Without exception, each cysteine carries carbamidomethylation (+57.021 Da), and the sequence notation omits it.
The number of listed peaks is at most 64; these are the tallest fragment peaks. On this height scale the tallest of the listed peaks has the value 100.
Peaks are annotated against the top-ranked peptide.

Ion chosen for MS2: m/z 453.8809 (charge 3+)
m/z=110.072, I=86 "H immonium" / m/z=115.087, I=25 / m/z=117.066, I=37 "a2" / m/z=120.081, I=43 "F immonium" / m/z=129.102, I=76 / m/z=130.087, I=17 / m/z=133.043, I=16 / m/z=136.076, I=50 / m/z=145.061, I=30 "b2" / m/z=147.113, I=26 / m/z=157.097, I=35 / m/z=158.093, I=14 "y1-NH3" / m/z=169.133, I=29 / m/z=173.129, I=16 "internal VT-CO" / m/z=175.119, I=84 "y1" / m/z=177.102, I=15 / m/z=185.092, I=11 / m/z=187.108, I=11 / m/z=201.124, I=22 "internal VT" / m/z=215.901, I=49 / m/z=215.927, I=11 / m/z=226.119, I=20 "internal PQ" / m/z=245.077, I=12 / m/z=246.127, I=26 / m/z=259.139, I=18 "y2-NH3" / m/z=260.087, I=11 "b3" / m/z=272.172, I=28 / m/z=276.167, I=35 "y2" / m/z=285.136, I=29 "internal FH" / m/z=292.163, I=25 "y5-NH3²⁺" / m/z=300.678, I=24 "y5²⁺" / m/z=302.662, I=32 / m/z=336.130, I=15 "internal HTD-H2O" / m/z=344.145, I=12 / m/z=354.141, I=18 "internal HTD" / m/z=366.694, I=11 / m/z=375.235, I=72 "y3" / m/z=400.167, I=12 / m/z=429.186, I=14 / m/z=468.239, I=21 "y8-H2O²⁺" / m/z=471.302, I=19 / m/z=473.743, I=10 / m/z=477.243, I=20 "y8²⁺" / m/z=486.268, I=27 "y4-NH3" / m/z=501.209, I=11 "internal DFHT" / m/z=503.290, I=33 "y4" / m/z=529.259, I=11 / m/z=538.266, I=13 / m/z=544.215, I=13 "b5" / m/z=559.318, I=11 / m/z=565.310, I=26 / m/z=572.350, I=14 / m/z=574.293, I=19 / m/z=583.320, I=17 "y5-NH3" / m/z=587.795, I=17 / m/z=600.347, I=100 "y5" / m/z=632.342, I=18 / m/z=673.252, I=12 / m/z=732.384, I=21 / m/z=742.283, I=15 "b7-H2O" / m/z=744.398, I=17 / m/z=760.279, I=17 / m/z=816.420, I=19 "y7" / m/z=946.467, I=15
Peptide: SGDFHTDPQVTR
Confidence: very strong, 99%
Mods: none | Elemental formula: C57H86N18O21 | Theoretical neutral mass: 1358.6215 Da | Mass error: -0.5 ppm | Protein: Synembryn A (EmuJ_000736200, A0A068YC68) | Residues: 282-293 | Species: Echinococcus multilocularis | Stretches of unproven order: S1-G2, T6-D7

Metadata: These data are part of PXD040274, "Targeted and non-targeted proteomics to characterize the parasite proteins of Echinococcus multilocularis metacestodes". The biological material was derived from Echinococcus multilocularis. Conditions of this sample: material: metacestode vesicle tissue; method: nanoLC C18, Q Exactive, data-dependent label-free. Proteins were subjected to digestion with trypsin. Peptides were fragmented with HCD.